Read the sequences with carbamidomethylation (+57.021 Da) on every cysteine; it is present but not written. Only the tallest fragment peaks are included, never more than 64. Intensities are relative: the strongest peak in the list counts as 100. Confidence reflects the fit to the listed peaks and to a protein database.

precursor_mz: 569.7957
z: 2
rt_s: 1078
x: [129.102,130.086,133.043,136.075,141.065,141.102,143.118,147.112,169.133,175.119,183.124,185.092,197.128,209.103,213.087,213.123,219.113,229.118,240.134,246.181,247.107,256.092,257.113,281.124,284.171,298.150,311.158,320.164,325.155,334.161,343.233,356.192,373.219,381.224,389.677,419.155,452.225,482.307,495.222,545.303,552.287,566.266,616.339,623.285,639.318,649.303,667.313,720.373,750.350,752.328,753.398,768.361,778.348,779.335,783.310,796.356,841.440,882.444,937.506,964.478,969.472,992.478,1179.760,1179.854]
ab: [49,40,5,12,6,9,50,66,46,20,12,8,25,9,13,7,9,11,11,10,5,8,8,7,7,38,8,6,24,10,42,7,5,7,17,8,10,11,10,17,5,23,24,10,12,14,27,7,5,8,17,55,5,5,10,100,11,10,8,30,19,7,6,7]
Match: [Delta:H(2)C(2)]-RDPGNTEPVK
P(correct): 80%
Identified fragments:
129.102  y1-H2O
130.086  y1-NH3
147.112  y1
169.133  int. PV-CO
183.124  b1
185.092  int. DP-CO
197.128  int. PV
213.087  int. DP
246.181  y2
281.124  b2-NH3
298.150  b2
325.155  b6-H2O(2+)
334.161  b6(2+)
343.233  y3
389.677  b7-H2O(2+)
452.225  b4
566.266  b5
639.318  a6
649.303  b6-H2O
667.313  b6
768.361  a7
778.348  b7-H2O
779.335  b7-NH3
796.356  b7
841.440  y8
964.478  a9
992.478  b9

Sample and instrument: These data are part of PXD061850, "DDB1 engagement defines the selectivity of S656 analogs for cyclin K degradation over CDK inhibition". Origin (species): Homo sapiens. Recorded for this sample: strain: OCI-AML5; material: cells. Cleaved with trypsin. Instrument: Q Exactive HF, HCD.